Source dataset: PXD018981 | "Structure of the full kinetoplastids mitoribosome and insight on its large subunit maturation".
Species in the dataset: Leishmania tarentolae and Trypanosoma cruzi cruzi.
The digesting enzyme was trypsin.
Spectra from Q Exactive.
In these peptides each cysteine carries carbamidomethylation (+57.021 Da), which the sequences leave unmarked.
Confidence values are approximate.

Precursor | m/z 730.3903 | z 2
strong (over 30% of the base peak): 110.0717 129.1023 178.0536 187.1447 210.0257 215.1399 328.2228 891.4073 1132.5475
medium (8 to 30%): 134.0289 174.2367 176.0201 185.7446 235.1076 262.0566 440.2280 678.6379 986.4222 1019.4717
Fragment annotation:
y8	891.41
y9 +Q	1019.47
y10 +I	1132.55
b2 +TL	215.14
b3 +I	328.22
a2	187.14
ID: TLIIQTDGSLNER
ID confidence: probable, 90%
Modifications: none
Molecular formula: C61H106N18O23
Theoretical neutral mass: 1458.7678 Da
Precursor mass error: -1.2 ppm
Share of listed intensity explained: 42%
Bond coverage: 4 of 12
Source protein: Uncharacterized protein (LtaPh_3663500, A0A640KWH9)
Taxon: Leishmania tarentolae
Observed mass: 1458.766 Da